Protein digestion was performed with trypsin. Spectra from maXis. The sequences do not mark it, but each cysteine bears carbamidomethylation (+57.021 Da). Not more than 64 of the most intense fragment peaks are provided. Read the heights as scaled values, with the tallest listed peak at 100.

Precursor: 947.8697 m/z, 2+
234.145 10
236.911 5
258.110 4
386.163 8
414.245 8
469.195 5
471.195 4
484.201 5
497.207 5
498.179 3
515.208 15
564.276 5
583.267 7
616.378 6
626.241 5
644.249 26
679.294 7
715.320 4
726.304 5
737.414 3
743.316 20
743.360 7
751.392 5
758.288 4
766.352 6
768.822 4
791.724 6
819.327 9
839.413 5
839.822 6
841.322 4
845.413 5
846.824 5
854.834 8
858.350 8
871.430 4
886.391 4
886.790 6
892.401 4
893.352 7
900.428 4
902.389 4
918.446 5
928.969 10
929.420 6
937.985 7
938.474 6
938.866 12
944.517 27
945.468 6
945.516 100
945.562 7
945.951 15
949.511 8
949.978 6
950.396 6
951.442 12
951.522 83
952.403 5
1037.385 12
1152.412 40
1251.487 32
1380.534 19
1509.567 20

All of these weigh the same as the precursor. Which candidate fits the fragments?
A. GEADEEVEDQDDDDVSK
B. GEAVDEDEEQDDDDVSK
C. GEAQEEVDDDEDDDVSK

GEAQEEVDDDEDDDVSK, labeled C.

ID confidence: high, 99%
Assignments: y2 (234.145) | b3 (258.110) | b4 (386.163) | b5-H2O (497.207) | b5-NH3 (498.179) | b5 (515.208) | y11++ (626.241) | b6 (644.249) | a7 (715.320) | b7-NH3 (726.304) | b7 (743.316) | y14++ (819.327) | b8-NH3 (841.322) | y15++ (854.834) | b8 (858.350) | precursor-H2O++ (938.866) | y9 (1037.385) | y10 (1152.412) | y11 (1251.487) | y12 (1380.534) | y13 (1509.567)